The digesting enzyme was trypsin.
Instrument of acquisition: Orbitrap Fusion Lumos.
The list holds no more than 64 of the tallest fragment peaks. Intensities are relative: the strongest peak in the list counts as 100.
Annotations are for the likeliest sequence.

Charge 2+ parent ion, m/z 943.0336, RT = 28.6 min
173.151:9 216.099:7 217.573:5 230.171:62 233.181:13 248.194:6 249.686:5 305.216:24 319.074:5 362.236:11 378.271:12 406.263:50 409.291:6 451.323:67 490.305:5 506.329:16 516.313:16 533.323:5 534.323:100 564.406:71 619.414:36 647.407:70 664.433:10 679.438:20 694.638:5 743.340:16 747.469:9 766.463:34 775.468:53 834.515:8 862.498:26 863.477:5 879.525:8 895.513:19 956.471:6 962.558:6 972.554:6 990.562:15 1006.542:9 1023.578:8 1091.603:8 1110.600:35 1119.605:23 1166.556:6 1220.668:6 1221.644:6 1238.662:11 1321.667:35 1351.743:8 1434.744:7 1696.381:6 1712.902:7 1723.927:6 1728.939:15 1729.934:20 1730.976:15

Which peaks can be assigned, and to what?
451.323: y1 | 564.406: y2 | 679.438: y3 | 766.463: y4 | 895.513: y5 | 1023.578: y6 | 1110.600: y7 | 1238.662: y8 | 1351.743: y9 | 406.263: b1 | 534.323: b2 | 647.407: b3 | 775.468: b4 | 862.498: b5 | 990.562: b6 | 1119.605: b7 | 1321.667: b9 | 1434.744: b10 | 1006.542: y6-NH3 | 1220.668: y8-H2O | 1221.644: y8-NH3 | 516.313: b2-H2O | 972.554: b6-H2O | 378.271: a1 | 506.329: a2 | 619.414: a3 | 747.469: a4 | 962.558: a6 | 1091.603: a7 | 216.099: int QS | 305.216: whole tag

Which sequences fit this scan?
1) (+304.21)-TQIQSQESDLK(+304.21) 0.99

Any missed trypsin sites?
Missed cleavages: none.

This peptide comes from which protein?
Epidermal growth factor receptor substrate 15-like 1 (Eps15l1, Q60902), residues 480 to 490.